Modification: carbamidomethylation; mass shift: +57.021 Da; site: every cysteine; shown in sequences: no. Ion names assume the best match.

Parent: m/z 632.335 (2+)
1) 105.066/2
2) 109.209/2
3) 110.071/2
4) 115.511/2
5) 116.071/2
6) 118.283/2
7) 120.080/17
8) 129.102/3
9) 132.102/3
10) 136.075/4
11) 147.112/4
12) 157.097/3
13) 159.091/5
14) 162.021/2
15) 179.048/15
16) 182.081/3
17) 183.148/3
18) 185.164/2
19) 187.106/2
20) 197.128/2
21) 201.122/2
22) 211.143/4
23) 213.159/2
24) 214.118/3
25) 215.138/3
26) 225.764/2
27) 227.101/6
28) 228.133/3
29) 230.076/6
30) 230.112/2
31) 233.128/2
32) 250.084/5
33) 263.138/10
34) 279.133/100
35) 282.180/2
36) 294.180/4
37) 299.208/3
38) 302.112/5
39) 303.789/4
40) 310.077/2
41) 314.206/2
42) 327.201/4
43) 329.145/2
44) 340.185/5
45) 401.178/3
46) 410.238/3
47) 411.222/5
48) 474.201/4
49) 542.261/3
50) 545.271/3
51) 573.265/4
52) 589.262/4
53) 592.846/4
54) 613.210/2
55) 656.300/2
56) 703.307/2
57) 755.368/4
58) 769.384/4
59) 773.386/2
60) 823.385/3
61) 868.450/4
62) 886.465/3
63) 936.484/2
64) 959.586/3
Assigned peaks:
| m/z | ion |
|---|---|
| 182.081 | y1 |
| 279.133 | y2 |
| 157.097 | b2 |
| 214.118 | b3 |
| 327.201 | b4 |
| 573.265 | b6 |
| 773.386 | b8 |
| 886.465 | b9 |
| 755.368 | b8-H2O |
| 868.450 | b9-H2O |
| 129.102 | a2 |
| 299.208 | a4 |
| 545.271 | a6 |
| 185.164 | int. LV-CO |
| 197.128 | int. VP |
| 201.122 | int. VT |
| 213.159 | int. LV |
| 215.138 | int. TL |
| 228.133 | int. GGI |
| 314.206 | int. VTL |
| 136.075 | Y immonium |
Rank 1: VGGIMDVTLVPY [0.99]
Formula: C58H94N12O17S | Monoisotopic mass: 1262.6581 Da | Intensity explained: 48% | Backbone bonds with an ion: 8 of 11 | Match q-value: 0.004 | Precursor neutral mass: 1262.655 Da | Cleavage: one end was not made by the enzyme

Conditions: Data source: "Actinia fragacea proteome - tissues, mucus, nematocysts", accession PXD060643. This one is from Actinia fragacea. The sample: extract: SDT buffer protein extract, trypsin digest. Proteins were subjected to digestion with trypsin. For these measurements the instrument was Q Exactive HF and fragmentation was done by HCD.